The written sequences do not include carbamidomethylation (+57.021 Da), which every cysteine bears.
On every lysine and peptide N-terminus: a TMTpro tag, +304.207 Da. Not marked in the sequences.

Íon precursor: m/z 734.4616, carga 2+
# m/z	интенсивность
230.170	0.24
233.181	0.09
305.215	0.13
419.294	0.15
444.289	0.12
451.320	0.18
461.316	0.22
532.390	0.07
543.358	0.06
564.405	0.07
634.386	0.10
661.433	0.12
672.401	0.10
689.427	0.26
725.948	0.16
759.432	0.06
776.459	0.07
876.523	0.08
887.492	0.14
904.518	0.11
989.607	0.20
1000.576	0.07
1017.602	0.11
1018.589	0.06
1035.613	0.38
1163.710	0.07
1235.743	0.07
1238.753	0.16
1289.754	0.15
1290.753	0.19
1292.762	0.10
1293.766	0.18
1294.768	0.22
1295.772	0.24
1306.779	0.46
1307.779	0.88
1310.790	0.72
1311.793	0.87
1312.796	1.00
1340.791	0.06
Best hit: RVESQLK
Chance of being right: 0.99
Mods: only the fixed ones
Calculated mass: 1466.9066 Da
Mass error: +1.4 ppm
Explained intensity: 26%
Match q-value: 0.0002
Measured neutral mass: 1466.909 Da
Peak assignments: {"305.215": "cleaved tag", "451.320": "y1", "461.316": "b1", "532.390": "a2", "543.358": "b2-NH3", "564.405": "y2", "661.433": "a3", "672.401": "b3-NH3", "689.427": "b3", "725.948": "prec-NH3²⁺", "759.432": "b4-NH3", "776.459": "b4", "876.523": "a5", "887.492": "b5-NH3", "904.518": "b5", "989.607": "a6", "1000.576": "b6-NH3", "1017.602": "b6"}

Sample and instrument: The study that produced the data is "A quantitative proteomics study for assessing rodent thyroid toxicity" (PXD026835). This sample is of Rattus norvegicus origin. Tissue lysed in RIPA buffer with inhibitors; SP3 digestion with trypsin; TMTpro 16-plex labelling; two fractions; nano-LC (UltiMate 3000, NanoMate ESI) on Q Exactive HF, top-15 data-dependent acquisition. Sample details: strain: Wistar (RjHan:WI), male; material: liver; fraction: 1. enzyme=trypsin. Acquisition details: instrument Q Exactive HF, fragmentation HCD.